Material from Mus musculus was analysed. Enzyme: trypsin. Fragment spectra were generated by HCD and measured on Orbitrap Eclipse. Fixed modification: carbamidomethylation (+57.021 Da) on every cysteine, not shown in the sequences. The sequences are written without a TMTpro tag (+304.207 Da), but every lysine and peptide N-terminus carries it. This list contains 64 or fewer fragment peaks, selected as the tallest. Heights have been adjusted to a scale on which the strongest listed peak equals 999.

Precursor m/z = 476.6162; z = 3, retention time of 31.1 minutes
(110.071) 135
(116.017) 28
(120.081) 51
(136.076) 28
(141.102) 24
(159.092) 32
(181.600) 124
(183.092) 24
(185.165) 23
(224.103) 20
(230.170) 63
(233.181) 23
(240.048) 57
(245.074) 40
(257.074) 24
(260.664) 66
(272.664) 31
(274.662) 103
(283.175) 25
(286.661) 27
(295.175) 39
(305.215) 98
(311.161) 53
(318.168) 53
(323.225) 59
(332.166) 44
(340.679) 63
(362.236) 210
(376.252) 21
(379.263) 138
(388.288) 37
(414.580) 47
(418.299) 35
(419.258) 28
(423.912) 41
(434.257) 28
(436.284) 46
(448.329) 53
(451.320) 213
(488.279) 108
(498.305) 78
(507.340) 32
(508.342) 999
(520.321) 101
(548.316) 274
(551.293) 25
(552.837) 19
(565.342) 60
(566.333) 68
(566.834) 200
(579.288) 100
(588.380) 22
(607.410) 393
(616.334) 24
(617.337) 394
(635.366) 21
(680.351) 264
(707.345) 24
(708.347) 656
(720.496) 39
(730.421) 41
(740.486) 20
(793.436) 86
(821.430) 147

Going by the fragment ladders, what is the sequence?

The precursor has m/z 476.6162 and charge 3+, which gives a neutral mass of 1426.827 Da.

Reading the y ions from the C-terminus, with water plus a proton (19.018) as the start:
y1 451.320: +432.302 = K(+304.21)
y2 508.342: +57.022 = G
y3 607.410: +99.068 = V
y4 720.496: +113.086 = L/I
From the last y ion up to MH+: 707.34 = an open gap

The b-ion series, read from the N-terminus, with a start of 1.007 (one proton):
b1 362.236: +361.229 = G with the terminal +304.21
b2 548.316: +186.080 = W
b3 708.347: +160.031 = C(+57.02)
b4 821.430: +113.083 = L/I
What remains between the final b ion and the whole peptide (MH+, less water)? 588.39 = a gap consistent with K(+304.21) + R

It matches GWCIVGK, which is 1426.825 Da by calculation. The mass differences alone cannot distinguish L from I.

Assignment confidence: 0.98
Identified fragments: 159.092 [immonium W], 305.215 [cleaved tag], 362.236 [b1], 451.320 [y1], 508.342 [y2], 520.321 [a2], 548.316 [b2], 607.410 [y3], 680.351 [a3], 708.347 [b3], 720.496 [y4], 793.436 [a4], 821.430 [b4]